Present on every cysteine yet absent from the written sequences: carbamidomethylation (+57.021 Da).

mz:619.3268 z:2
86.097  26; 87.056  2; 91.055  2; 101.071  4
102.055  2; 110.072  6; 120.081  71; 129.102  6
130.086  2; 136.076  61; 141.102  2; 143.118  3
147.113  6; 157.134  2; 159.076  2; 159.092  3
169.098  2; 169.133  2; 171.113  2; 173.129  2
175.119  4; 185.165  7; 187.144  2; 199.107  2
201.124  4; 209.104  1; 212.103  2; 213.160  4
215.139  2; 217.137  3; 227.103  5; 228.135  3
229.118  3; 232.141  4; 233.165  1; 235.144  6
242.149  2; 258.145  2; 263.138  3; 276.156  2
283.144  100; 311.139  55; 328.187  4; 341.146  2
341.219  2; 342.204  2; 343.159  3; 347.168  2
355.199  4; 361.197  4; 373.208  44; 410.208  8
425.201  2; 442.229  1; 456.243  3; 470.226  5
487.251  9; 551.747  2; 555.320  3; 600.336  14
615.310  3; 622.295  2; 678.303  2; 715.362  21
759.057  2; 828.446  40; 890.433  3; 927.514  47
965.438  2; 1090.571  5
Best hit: FYVLDLNPEK
Probability correct: 0.99
Alternative assignments: n/a
Formula: C59H88N12O17
Calculated mass: 1236.6390 Da
Mass error: +0.0 ppm
Explained intensity: 88%
Bonds covered: 9 of 9
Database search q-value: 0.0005
Peak labels:
147.113	y(1)
276.156	y(2)
373.208	y(3)
487.251	y(4)
600.336	y(5)
715.362	y(6)
828.446	y(7)
927.514	y(8)
1090.571	y(9)
311.139	b(2)
410.208	b(3)
129.102	y(1)-H2O
130.086	y(1)-NH3
258.145	y(2)-H2O
355.199	y(3)-H2O
470.226	y(4)-NH3
283.144	a(2)
185.165	internal VL-CO
199.107	internal PE-CO
201.124	internal LD-CO
212.103	internal NP
213.160	internal VL
227.103	internal PE
228.135	internal LN
229.118	internal LD
235.144	internal YV-CO
263.138	internal YV
328.187	internal VLD
341.146	internal NPE
342.204	internal LDL
343.159	internal DLN
456.243	internal LDLN
86.097	immonium L/I
87.056	immonium N
102.055	immonium E
120.081	immonium F
136.076	immonium Y

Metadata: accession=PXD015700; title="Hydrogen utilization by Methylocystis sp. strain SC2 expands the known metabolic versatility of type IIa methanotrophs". The sample under study is from Methylocystis hydrogenophila. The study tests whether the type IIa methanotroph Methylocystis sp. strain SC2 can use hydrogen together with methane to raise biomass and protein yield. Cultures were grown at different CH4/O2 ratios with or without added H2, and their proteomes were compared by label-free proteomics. Recorded for this sample: strain: SC2; material: cells. Proteins were subjected to digestion with trypsin. These spectra were measured on Q Exactive.